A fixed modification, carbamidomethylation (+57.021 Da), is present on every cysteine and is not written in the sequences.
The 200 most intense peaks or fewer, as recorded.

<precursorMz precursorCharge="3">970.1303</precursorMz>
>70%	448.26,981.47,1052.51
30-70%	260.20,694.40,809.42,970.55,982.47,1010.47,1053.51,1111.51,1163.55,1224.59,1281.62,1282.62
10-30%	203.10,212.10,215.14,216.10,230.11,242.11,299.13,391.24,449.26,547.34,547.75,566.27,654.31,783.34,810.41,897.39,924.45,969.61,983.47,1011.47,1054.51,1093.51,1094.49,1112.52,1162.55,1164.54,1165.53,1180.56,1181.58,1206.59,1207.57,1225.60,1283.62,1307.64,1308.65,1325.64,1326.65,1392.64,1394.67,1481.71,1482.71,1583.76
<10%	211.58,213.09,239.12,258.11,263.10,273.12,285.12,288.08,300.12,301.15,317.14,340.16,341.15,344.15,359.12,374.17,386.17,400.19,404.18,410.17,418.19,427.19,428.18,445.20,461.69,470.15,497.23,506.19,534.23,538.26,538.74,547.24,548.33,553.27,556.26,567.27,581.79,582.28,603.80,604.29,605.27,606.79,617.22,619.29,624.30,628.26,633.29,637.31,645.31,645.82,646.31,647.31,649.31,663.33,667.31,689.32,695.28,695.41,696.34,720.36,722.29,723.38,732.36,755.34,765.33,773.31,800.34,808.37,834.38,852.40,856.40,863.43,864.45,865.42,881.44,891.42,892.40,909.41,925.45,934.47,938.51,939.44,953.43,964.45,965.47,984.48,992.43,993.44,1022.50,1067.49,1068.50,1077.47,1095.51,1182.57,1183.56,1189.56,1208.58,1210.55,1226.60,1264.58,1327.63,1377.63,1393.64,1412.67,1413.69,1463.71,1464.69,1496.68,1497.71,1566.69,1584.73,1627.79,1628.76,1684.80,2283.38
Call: TTGNAGGSHNLTLTSSQTQAGDDFVGMLK
Certainty: 99%
Alternative assignments: none in contention
Modified residues: none | Theoretical neutral mass: 2907.3669 Da | Bond coverage: 20 of 28 | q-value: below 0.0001 | Source protein: Peptidase required for the maturation and secretion of the antibiotic peptide MccB17 (pmbA, Q1LK79) | Protein positions: 342-370 | Protein's organism: Cupriavidus metallidurans | Observed mass: 2907.369 Da | Residues whose order the peaks leave open: G3-N4, G6-H9, S16-Q17, F24-V25, L28-K29
Explained peaks: 203.10 is b2, 212.10 is int. QT-H2O, 215.14 is int. LT, 216.10 is int. SQ, 230.11 is int. QT, 242.11 is b3-H2O, 260.20 is y2, 263.10 is int. DF, 273.12 is int. TGN, 288.08 is int. GDD, 299.13 is int. SQT-H2O, 301.15 is int. TQA, 317.14 is int. SQT, 344.15 is int. TGNA, 359.12 is int. AGDD, 374.17 is b4, 391.24 is y3, 427.19 is b5-H2O, 428.18 is b5-NH3, 445.20 is b5, 448.26 is y4, 449.26 is y4 M+1, 497.23 is b11-NH3²⁺, 547.75 is b12-NH3²⁺, 556.26 is b12²⁺, 581.79 is y11-H2O²⁺, 582.28 is y11-NH3²⁺, 603.80 is b13-H2O²⁺, 628.26 is b8-H2O, 654.31 is b14-H2O²⁺, 663.33 is b14²⁺, 694.40 is y6, 696.34 is y13-H2O²⁺, 765.33 is b9-H2O, 783.34 is b9, 809.42 is y7, 834.38 is y16-NH3²⁺, 856.40 is b18-NH3²⁺, 897.39 is b10, 924.45 is y8, 925.45 is y8 M+1, 964.45 is b20²⁺, 981.47 is y9, 982.47 is a11, 983.47 is a11 M+1, 984.48 is a11 M+2, 993.44 is b11-NH3, 1010.47 is b11, 1011.47 is b11 M+1, 1052.51 is y10, 1053.51 is y10 M+1, 1054.51 is y10 M+2, 1093.51 is b12-H2O, 1094.49 is b12-NH3, 1111.51 is b12, 1112.52 is b12 M+1, 1162.55 is y11-H2O, 1163.55 is y11-NH3, 1164.54 is y11-NH3 M+1, 1180.56 is y11, 1206.59 is b13-H2O, 1207.57 is b13-NH3, 1208.58 is b13-NH3 M+1, 1224.59 is b13, 1225.60 is b13 M+1, 1226.60 is b13 M+2, 1264.58 is y12-NH3, 1281.62 is y12, 1282.62 is y12 M+1, 1283.62 is y12 M+2, 1307.64 is b14-H2O, 1308.65 is b14-H2O M+1, 1325.64 is b14, 1326.65 is b14 M+1, 1392.64 is y13-NH3, 1393.64 is y13-NH3 M+1, 1394.67 is b15-H2O, 1412.67 is b15, 1413.69 is b15 M+1, 1481.71 is b16-H2O, 1482.71 is b16-H2O M+1, 1496.68 is y14, 1566.69 is y15-NH3, 1583.76 is y15, 1627.79 is b17, 1684.80 is y16

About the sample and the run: Species sampled: Cupriavidus metallidurans CH34. Digestion was done with trypsin. Fragmentation: HCD; instrument: Orbitrap Exploris 480.